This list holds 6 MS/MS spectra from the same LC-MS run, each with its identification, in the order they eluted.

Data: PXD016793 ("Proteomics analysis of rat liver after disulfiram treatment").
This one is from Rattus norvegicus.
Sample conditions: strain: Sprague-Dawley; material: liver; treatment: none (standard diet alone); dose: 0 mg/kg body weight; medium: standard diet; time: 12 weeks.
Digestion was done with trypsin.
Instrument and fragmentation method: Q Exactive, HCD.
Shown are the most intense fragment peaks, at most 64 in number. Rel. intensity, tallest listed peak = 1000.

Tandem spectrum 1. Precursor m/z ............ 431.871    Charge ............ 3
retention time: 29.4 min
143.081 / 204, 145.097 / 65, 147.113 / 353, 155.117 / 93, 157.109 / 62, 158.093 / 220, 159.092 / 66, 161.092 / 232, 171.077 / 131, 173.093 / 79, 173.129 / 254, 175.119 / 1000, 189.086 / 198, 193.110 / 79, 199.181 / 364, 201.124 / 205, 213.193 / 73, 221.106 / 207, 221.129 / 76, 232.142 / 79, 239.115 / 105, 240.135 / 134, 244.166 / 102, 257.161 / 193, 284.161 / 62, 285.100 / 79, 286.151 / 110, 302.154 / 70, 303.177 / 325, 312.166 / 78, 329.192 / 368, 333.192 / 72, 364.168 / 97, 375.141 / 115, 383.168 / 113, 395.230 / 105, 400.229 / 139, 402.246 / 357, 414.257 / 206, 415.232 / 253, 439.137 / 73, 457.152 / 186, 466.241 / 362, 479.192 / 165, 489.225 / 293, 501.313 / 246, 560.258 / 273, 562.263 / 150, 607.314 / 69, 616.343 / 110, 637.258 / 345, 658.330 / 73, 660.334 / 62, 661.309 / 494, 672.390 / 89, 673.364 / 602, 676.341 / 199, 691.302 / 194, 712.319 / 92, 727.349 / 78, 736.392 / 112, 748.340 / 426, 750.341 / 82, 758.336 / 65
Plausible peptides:
1. ERFEEHYQR, firm
Identified fragments: y1-H2O+ = 157.109 | y1-NH3+ = 158.093 | y1+ = 175.119 | b2+ = 286.151 | y4++ = 302.154 | y2+ = 303.177 | y3+ = 466.241 | b4+ = 562.263 | b5+ = 691.302

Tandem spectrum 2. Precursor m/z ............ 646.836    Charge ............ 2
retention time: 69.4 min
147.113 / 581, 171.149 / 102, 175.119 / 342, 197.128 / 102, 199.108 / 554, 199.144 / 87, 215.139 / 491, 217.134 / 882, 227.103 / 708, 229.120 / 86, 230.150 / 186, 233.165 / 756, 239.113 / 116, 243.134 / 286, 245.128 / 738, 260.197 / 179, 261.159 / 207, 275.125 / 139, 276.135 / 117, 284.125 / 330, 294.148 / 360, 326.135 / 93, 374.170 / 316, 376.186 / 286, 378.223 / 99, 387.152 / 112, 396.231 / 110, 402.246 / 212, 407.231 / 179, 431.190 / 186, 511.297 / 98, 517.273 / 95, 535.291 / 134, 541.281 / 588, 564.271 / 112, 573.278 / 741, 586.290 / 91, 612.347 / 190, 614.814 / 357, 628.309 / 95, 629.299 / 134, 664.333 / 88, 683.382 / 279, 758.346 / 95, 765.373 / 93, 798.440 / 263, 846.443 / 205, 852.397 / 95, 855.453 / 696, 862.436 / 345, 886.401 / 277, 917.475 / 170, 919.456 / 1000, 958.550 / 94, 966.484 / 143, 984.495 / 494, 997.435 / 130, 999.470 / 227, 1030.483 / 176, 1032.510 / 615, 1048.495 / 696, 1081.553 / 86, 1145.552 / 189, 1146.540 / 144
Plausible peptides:
1. FLDAYATHNIK, firm
Identified fragments: y1+ = 147.113 | a2+ = 233.165 | y2+ = 260.197 | b2+ = 261.159 | b3+ = 376.186 | y4+ = 511.297 | y5+ = 612.347 | y6+ = 683.382 | y7+ = 846.443 | y8+ = 917.475 | y9+ = 1032.510
Likely also present: FPEGPTEQLM(+15.99)K (2+, m/z 646.81): b2+ = 245.128 | y2+ = 294.148 | b3+ = 374.170 | y3+ = 407.231 | b4+ = 431.190 | y4+ = 535.291 | y5+ = 664.333 | y7+ = 862.436 | y8+ = 919.456 | y9+ = 1048.495 | y10+ = 1145.552

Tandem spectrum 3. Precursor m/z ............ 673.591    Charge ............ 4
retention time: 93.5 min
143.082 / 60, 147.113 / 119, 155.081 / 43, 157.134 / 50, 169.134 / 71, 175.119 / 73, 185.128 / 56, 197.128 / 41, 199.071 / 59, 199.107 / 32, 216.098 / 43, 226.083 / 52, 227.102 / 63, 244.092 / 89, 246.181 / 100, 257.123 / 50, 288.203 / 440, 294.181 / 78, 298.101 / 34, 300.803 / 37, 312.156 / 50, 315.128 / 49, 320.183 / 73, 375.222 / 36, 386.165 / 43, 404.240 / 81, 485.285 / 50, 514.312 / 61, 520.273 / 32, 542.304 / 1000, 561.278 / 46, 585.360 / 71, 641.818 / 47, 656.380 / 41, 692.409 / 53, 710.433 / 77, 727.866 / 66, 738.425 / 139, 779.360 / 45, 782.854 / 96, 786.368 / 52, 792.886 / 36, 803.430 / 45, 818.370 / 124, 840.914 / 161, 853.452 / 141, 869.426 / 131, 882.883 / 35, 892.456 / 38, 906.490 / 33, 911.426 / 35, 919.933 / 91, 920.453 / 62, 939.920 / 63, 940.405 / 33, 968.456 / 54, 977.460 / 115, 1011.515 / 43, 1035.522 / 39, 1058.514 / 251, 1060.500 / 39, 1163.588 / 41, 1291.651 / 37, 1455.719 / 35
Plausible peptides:
1. RLASGGPVDTGPEYQQEVDRELFK, firm
Identified fragments: y1+ = 147.113 | internal GP = 155.081 | internal LA-CO = 157.134 | internal PV-CO = 169.134 | internal LA = 185.128 | internal PV = 197.128 | internal PE-CO = 199.107 | internal ASG = 216.098 | internal PE = 227.102 | internal QQ = 257.123 | y2+ = 294.181 | internal PVD = 312.156 | b7++ = 320.183 | internal QQE = 386.165 | b5+ = 485.285 | a6+ = 514.312 | b6+ = 542.304 | y5+ = 692.409 | a8+ = 710.433 | y11++ = 727.866 | b8+ = 738.425 | y13++ = 840.914 | b9+ = 853.452 | y14++ = 869.426 | y16-H2O++ = 968.456 | y16++ = 977.460 | b11+ = 1011.515

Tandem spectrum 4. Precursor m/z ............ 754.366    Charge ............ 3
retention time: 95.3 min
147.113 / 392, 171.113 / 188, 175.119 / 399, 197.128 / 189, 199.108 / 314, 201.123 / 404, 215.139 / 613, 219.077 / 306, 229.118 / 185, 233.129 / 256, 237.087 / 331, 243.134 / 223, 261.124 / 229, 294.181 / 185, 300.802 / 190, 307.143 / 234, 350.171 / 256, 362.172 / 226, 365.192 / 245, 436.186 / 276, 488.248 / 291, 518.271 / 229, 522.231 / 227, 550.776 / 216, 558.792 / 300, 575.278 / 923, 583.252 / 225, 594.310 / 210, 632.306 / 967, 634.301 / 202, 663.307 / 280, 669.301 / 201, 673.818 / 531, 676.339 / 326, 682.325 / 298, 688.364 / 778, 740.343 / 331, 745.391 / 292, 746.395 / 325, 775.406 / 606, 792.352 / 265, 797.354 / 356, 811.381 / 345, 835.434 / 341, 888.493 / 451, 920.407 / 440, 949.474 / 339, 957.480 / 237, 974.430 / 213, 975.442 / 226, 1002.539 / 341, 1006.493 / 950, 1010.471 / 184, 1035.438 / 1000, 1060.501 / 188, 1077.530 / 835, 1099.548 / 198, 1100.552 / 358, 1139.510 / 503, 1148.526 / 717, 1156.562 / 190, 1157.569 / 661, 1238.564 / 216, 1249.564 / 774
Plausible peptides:
1. ELSEKGELHVDNIDVFC(+57.02)EK, firm
Identified fragments: y1+ = 147.113 | a2+ = 215.139 | b2+ = 243.134 | y3+ = 436.186 | y4+ = 583.252 | b12++ = 676.339 | y5+ = 682.325 | y6+ = 797.354 | b9-NH3+ = 1006.493 | y9+ = 1139.510 | y10+ = 1238.564
Likely also present: DLYM(+15.99)VQDQQM(+15.99)YAAFSQC(+57.02)K (3+, m/z 753.32): b2+ = 229.118 | y2+ = 307.143 | y4+ = 522.231 | y5+ = 669.301 | y6+ = 740.343 | y7+ = 811.381

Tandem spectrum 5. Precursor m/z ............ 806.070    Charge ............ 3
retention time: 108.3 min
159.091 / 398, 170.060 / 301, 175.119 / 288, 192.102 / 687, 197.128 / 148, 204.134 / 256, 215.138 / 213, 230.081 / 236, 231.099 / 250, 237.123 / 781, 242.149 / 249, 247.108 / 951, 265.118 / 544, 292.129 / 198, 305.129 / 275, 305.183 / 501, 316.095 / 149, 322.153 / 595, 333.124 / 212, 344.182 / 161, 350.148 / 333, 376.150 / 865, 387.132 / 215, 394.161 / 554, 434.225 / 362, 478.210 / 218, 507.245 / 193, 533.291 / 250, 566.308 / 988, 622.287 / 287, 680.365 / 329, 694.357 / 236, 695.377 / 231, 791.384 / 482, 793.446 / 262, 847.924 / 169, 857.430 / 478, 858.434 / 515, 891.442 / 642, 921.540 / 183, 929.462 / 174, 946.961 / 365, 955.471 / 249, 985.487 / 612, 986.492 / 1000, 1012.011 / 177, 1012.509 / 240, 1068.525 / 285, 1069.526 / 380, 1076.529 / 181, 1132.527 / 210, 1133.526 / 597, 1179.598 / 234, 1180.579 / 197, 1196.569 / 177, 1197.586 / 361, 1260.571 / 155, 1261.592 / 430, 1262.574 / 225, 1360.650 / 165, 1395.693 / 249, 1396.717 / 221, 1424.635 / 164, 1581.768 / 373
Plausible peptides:
1. YTELQSLGETDEEKLFVETGK, good
Identified fragments: y2+ = 204.134 | a2+ = 237.123 | b2-H2O+ = 247.108 | b2+ = 265.118 | y3+ = 305.183 | internal TEL = 344.182 | b3-H2O+ = 376.150 | b3+ = 394.161 | y4+ = 434.225 | b4+ = 507.245 | y5+ = 533.291 | y6+ = 680.365 | y14++ = 791.384 | y7+ = 793.446 | y15++ = 847.924 | y16++ = 891.442 | y8+ = 921.540 | y17-NH3++ = 946.961 | y17++ = 955.471 | y18++ = 1012.011 | y18++ iso1 = 1012.509 | y19++ = 1076.529 | y12+ = 1395.693 | y14+ = 1581.768
Likely also present: WYQM(+15.99)GAYQPFFR (2+, m/z 805.37): y1+ = 175.119 | b2+ = 350.148 | b3+ = 478.210 | y4+ = 566.308 | y6+ = 857.430 | y8+ = 985.487 | y9+ = 1132.527

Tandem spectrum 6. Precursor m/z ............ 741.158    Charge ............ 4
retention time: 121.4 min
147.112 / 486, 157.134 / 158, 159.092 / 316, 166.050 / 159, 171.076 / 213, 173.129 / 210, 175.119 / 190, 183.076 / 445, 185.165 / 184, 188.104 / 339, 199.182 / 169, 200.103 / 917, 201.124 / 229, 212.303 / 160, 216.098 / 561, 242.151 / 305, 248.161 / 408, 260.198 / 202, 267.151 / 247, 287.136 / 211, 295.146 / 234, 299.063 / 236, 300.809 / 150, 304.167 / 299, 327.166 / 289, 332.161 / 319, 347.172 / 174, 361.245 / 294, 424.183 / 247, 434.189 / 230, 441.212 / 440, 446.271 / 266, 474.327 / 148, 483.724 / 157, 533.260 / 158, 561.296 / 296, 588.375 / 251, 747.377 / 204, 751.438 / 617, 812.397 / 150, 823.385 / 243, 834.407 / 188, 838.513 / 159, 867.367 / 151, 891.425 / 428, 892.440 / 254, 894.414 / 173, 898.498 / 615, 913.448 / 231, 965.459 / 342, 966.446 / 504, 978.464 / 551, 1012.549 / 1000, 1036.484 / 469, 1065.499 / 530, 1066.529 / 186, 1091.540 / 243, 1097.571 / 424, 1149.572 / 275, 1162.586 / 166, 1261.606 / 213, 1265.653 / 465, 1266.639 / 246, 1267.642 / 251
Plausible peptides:
1. AQFFLQLSPGHYALLHYHHGAVTLLK, good
Identified fragments: y1+ = 147.112 | b2-NH3+ = 183.076 | b2+ = 200.103 | y2+ = 260.198 | b3+ = 347.172 | y4+ = 474.327 | y13++ = 751.438 | y8+ = 838.513
Likely also present: GHSHFVSDVVISSDGQFALSGSWDGTLR (4+, m/z 741.11): y1+ = 175.119 | y4+ = 446.271 | y5+ = 561.296 | y6+ = 747.377 | y7+ = 834.407 | b9+ = 966.446 | y9+ = 978.464 | y10+ = 1091.540 | y11+ = 1162.586